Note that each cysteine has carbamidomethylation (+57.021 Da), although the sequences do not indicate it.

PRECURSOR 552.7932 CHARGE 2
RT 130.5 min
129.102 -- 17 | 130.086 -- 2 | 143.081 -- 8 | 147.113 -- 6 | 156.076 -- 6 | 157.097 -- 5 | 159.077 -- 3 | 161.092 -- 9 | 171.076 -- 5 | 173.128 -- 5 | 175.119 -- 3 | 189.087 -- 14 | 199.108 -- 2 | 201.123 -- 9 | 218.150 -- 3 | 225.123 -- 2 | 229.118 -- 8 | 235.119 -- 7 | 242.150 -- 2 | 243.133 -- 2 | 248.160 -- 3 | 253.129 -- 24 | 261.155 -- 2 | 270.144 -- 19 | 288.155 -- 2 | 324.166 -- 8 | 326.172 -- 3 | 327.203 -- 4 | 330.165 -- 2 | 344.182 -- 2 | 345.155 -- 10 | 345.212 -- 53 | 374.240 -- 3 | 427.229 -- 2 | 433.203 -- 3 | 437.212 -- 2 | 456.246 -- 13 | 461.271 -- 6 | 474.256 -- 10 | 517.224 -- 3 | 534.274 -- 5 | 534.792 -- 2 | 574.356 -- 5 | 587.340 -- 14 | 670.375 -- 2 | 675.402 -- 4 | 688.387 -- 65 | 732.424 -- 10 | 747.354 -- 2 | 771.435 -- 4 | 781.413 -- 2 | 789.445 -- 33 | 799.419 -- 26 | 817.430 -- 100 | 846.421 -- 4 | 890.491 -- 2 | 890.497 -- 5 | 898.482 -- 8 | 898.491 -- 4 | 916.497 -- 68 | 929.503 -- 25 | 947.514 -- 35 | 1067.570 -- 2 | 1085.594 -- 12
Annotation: 147.113 = y1 +K | 248.160 = y2 +T | 345.212 = y3 +P | 474.256 = y4 +E | 587.340 = y5 +L | 688.387 = y6 +T | 817.430 = y7 +E | 916.497 = y8 +V | 189.087 = b2 +ST | 288.155 = b3 +V | 129.102 = y1-18 | 130.086 = y1-17 | 327.203 = y3-18 | 456.246 = y4-18 | 670.375 = y6-18 | 799.419 = y7-18 | 898.491 = y8-18 | 171.076 = b2-18 | 270.144 = b3-18 | 161.092 = a2 | 173.128 = int. TV-28 | 199.108 = int. PT | 201.123 = int. TV | 225.123 = int. LE-18 | 229.118 = int. VE | 243.133 = int. LE | 326.172 = int. ETL-18 | 330.165 = int. TVE | 344.182 = int. ETL
Candidate peptides:
1. STVETLEPTK [0.99]
Modified residues: none; Chemical formula: C47H81N11O19; Theoretical neutral mass: 1103.5710 Da; Precursor mass error: +0.7 ppm; Intensity explained: 64%; Bond coverage: 8 of 9; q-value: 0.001; Protein: Trigger factor (tig, A0A6N2SY09); Location: 3-12; Observed mass: 1103.572 Da; Stretches of unproven order: S1-T2

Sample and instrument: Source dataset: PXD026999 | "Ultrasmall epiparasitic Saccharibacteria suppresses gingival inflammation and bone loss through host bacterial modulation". Taxonomy: Schaalia odontolytica. The sample: material: cell wall; medium: brain heart infusion (BHI) broth; time: 24 h growth; extract: mutanolysin-released cell wall proteins. Cleaved with trypsin. The instrument in this experiment was Orbitrap Fusion.